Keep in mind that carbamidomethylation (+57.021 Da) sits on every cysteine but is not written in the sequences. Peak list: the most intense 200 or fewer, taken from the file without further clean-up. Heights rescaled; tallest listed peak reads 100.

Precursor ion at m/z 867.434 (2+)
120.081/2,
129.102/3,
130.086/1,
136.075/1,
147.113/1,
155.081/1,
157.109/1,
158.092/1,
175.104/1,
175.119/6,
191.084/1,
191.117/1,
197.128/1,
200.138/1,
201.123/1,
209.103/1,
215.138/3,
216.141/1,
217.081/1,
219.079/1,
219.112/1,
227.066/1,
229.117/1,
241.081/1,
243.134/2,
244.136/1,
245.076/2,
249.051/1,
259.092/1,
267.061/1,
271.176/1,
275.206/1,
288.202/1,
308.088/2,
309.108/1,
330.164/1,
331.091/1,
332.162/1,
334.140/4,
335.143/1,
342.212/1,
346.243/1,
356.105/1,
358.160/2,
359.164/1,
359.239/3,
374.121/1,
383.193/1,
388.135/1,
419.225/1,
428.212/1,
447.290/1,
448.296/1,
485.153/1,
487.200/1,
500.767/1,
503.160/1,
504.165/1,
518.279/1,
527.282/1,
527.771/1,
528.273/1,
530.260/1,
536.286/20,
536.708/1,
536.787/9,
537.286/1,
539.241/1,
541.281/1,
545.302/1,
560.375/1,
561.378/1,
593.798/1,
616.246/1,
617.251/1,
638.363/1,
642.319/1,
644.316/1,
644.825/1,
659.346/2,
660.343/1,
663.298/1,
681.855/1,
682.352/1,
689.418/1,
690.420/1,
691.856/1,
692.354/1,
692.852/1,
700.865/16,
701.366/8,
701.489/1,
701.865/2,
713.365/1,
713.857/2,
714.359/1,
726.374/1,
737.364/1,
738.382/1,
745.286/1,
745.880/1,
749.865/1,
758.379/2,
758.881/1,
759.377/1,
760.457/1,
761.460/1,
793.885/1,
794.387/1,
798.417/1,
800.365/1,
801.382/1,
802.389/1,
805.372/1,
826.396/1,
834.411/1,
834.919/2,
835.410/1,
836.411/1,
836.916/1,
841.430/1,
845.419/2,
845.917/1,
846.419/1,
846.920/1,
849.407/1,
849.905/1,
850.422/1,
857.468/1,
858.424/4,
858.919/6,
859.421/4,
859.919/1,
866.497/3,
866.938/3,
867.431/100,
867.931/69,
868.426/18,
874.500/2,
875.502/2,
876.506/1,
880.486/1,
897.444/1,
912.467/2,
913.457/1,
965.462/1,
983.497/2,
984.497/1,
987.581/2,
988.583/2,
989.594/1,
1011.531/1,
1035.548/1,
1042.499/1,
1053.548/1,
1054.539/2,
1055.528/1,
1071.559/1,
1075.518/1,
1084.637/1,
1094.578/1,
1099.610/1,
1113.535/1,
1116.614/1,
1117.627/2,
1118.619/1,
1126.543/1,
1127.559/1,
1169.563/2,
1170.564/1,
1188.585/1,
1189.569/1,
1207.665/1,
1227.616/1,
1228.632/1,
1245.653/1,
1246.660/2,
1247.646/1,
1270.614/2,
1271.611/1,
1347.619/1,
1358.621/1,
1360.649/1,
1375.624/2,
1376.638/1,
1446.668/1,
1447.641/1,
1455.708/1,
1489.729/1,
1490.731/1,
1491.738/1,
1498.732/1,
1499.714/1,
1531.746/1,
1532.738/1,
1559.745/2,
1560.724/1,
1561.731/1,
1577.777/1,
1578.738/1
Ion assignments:
precursor 2+ 867.431
precursor 2+ iso1 867.931
y10 2+ 536.286
precursor 2+ iso2 868.426
y13 2+ 700.865
y10 2+ iso1 536.787
y13 2+ iso1 701.366
y1 175.119
precursor-NH3 2+ 858.919
b3 334.140
precursor-NH3 2+ iso1 859.421
precursor-H2O 2+ 858.424
LT internal 215.138
y3 359.239
imm F 120.081
y12-NH3 1270.614
b13 1375.624
y11-NH3 1169.563
y14 2+ 758.379
y10-NH3 1054.539
y13 2+ iso2 701.865
b15 1559.745
y8-NH3 912.467
y9-NH3 983.497
y6 659.346
b2 219.112
b13 iso1 1376.638
a2 191.117
a15 1531.746
y11-NH3 iso1 1170.564
y13-NH3 2+ 692.354
y11 2+ 593.798
y12-NH3 iso1 1271.611
y5 545.302
y10 2+ iso2 537.286
TD internal 217.081
y1-NH3 158.092
y9-NH3 iso1 984.497
b10 1075.518
b14 1446.668
y14-NH3 1498.732
precursor-NH3 2+ iso2 859.919
DLT internal 330.164
y14 2+ iso1 758.881
a15 iso1 1532.738
y2 288.202
LT internal iso1 216.141
DL-CO internal 201.123
y10-NH3 2+ 527.771
y14-NH3 2+ 749.865
y7-NH3 798.417
y13-H2O 2+ 691.856
y12 2+ 644.316
y2-NH3 271.176
y10-H2O 1053.548
y10-NH3 2+ iso1 528.273
b11 1189.569
a13 1347.619
y14 2+ iso2 759.377
LT-H2O internal 197.128
y13-NH3 2+ iso1 692.852
y6-NH3 642.319
DL internal 229.117
b3 iso1 335.143
y3-NH3 342.212
y1-H2O 157.109
y9 2+ 500.767
b6 663.298
y10 1071.559
b5-H2O 530.260
y10-H2O 2+ 527.282
b8 805.372
Top candidate: FADLTDAANRNGEALR (prob. 0.99)
Elemental formula: C72H116N24O26
Explained intensity: 76%
Bond coverage: 12 of 15
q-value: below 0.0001
Source protein: Glial fibrillary acidic protein (gfap, Q58EE9)
Residues: 273-288
Organism: Danio rerio
Observed mass: 1732.853 Da
Residues whose order the peaks leave open: F1-A2, N9-R10, G12-E13

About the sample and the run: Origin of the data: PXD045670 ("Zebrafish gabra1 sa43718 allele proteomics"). Source organism: Danio rerio. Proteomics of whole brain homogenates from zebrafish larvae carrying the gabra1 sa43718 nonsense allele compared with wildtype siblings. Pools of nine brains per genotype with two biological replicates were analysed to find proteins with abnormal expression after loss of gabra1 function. Recorded for this sample: material: whole brain homogenate. enzyme=trypsin. The measurements were made on Q Exactive.